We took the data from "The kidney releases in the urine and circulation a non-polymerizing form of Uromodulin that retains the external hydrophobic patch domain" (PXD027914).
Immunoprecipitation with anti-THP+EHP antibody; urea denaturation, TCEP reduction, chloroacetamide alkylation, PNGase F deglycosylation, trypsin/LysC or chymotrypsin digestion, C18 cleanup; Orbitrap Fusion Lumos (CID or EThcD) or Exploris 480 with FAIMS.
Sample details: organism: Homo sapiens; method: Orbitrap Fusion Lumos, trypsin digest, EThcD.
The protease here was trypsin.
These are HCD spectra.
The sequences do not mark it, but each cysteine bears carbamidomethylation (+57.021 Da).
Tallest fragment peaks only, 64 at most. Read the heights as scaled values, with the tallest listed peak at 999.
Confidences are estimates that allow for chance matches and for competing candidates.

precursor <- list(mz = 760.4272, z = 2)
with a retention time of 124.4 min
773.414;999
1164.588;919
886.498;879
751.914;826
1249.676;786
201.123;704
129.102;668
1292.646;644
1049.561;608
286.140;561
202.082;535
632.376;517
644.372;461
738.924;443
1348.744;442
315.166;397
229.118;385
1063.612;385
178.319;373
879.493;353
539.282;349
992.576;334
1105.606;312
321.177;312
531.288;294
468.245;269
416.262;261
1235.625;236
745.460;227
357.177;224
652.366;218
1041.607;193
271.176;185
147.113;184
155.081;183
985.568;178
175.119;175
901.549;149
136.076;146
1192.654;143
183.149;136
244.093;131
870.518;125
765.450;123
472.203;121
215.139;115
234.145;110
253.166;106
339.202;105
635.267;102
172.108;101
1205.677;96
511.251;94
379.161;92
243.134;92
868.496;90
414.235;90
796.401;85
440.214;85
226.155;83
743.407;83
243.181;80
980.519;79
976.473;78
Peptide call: (+43.01)-KVGEALNLLAFSSK (90%)
PTMs: carbamylation on the N-terminus; Precursor error: -0.5 ppm; Bonds covered: 13 of 13; Measured neutral mass: 1518.840 Da
Fragment matches:
| m/z | ion |
|---|---|
| 147.113 | y1 +K |
| 234.145 | y2 +S |
| 321.177 | y3 +S |
| 468.245 | y4 +F |
| 539.282 | y5 +A |
| 652.366 | y6 +L |
| 765.450 | y7 +L |
| 879.493 | y8 +N |
| 992.576 | y9 +L |
| 1063.612 | y10 +A |
| 1192.654 | y11 +E |
| 1249.676 | y12 +G |
| 1348.744 | y13 +V |
| 172.108 | b1 +(+43.01)-K |
| 271.176 | b2 +V |
| 129.102 | y1-H2O |
| 253.166 | b2-H2O |
| 440.214 | b4-NH3 |
| 511.251 | b5-NH3 |
| 243.181 | a2 |
| 751.914 | precursor-NH3++ |
| 286.140 | internal VGE |
| 357.177 | internal VGEA |